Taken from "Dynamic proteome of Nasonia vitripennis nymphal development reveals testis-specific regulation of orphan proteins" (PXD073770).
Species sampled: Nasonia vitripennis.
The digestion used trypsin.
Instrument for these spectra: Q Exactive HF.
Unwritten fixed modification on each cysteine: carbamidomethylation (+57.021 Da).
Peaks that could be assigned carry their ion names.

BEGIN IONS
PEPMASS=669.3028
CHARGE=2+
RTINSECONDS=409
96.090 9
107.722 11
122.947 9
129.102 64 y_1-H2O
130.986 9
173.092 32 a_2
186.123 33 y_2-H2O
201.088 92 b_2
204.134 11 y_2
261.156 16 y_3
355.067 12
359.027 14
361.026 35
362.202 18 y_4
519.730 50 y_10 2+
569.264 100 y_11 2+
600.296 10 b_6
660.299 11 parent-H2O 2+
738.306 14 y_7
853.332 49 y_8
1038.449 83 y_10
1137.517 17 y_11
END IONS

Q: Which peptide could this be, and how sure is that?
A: AEVGKDSCETGGK (0.99)

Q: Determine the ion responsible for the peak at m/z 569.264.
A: At m/z 569.264 the ion is y_11 2+, which denotes the last 11 residues (VGKDSCETGGK), charge 2+.

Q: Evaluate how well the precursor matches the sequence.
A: Theory gives m/z 669.3037; the error is then -1.4 ppm.

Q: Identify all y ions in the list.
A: y2, y3, y4, y7, y8, y10 and y11.